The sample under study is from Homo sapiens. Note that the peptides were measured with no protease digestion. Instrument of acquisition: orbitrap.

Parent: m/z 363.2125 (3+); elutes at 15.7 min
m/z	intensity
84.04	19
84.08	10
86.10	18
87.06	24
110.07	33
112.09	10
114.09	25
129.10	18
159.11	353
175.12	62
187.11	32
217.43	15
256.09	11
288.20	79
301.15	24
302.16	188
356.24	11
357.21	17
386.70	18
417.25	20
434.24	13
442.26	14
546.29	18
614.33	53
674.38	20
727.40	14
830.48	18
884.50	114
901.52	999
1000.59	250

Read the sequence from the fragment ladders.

The precursor, m/z 363.2125 with charge state 3+, has neutral mass 1086.616 Da.

The y ions, taken from the C-terminus, build up from water plus a proton (19.018):
y1 175.12: +156.10 = R
y2 288.20: +113.08 = L/I
y3 417.25: +129.05 = E
y4 546.29: +129.04 = E
y5 674.38: +128.09 = K
y6 830.48: +156.10 = R
y7 901.52: +71.04 = A
y8 1000.59: +99.07 = V
Interval from the last y ion to the full peptide (MH+): 87.03 = S

Spectrum assigned to SVARKEELR (calc. 1086.615 Da). Caveat: nothing in these steps tells L from I.

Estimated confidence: 0.99
Fragment matches: {"84.04": "immonium E-H2O", "84.08": "immonium K-NH3", "86.10": "immonium L/I", "112.09": "immonium R-NH3", "159.11": "a2", "175.12": "y1", "187.11": "b2", "288.20": "y2", "356.24": "ARK internal", "357.21": "precursor-H2O+++", "417.25": "y3", "442.26": "y7-H2O++", "546.29": "y4", "674.38": "y5", "830.48": "y6", "884.50": "y7-NH3", "901.52": "y7", "1000.59": "y8"}